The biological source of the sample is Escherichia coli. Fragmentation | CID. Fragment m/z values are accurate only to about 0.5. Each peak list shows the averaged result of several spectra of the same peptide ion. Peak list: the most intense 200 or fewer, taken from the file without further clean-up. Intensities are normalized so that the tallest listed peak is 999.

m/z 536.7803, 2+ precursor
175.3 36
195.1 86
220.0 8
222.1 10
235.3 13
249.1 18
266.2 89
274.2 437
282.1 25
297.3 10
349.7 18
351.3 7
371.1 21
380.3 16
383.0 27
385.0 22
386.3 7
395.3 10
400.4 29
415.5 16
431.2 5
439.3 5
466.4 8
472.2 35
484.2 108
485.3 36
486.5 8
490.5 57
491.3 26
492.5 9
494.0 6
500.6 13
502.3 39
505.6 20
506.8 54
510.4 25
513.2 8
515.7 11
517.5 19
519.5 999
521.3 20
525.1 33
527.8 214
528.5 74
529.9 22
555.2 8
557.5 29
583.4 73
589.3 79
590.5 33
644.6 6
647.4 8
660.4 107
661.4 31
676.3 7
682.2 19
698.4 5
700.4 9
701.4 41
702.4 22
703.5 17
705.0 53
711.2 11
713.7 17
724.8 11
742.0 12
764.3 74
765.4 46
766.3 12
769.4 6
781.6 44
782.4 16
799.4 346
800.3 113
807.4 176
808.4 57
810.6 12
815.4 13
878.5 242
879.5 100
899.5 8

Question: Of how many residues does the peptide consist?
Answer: 10 amino acid residues.

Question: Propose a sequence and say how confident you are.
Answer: GHAFAVTDVR (firm)

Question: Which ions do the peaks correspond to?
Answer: 274.2 [y(2)]; 799.4 [b(8)]; 878.5 [y(8)]; 527.8 [parent-18^2+]; 807.4 [y(7)]; 800.3 [b(8) M+1]; 484.2 [b(5)]; 660.4 [y(6)]; 879.5 [y(8) M+1]; 266.2 [b(3)]; 195.1 [b(2)]; 589.3 [y(5)]; 583.4 [b(6)]; 808.4 [y(7) M+1]; 485.3 [b(5) M+1]; 175.3 [y(1)]; 472.2 [y(4)-18]; 661.4 [y(6) M+1]